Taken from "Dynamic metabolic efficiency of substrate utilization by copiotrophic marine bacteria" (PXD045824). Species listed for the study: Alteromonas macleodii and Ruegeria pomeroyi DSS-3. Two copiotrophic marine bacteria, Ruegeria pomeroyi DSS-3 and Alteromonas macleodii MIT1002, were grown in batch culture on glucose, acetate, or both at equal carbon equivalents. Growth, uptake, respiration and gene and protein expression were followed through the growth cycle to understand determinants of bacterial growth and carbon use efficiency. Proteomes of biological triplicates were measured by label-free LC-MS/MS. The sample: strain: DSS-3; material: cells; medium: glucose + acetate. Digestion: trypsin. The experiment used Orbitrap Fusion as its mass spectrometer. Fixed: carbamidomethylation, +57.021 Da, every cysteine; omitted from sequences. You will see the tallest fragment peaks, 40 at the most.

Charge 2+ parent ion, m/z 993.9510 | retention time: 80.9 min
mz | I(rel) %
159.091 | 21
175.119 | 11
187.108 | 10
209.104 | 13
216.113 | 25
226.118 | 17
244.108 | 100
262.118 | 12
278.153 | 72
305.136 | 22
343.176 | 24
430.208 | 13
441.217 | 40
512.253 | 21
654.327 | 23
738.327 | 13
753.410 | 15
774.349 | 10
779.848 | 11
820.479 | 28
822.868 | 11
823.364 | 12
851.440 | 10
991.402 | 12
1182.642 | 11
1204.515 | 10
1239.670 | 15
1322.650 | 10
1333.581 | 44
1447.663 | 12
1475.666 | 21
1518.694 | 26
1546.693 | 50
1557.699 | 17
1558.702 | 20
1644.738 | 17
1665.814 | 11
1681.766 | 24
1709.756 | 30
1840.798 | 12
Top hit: GWVSPNYREEDAAAYMK (99%)
Molecular formula: C88H127N23O28S
Precursor mass error: -3.4 ppm
Explained intensity: 75%
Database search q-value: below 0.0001
Source protein: Arginine biosynthesis bifunctional protein ArgJ (argJ, Q5LWL6)
Neutral mass: 1985.887 Da
Peak labels: 159.09 [immonium W], 187.11 [internal-VS], 216.11 [a2], 244.11 [b2], 278.15 [y2], 343.18 [b3], 430.21 [b4], 441.22 [y3], 512.25 [y4], 654.33 [y6], 738.33 [b13++], 822.87 [y14++], 823.36 [y14++ M+1], 1333.58 [b11], 1447.66 [a13], 1475.67 [b13], 1518.69 [a14], 1546.69 [b14], 1557.70 [y13], 1558.70 [y13 M+1], 1644.74 [y14], 1681.77 [a15], 1709.76 [b15], 1840.80 [b16]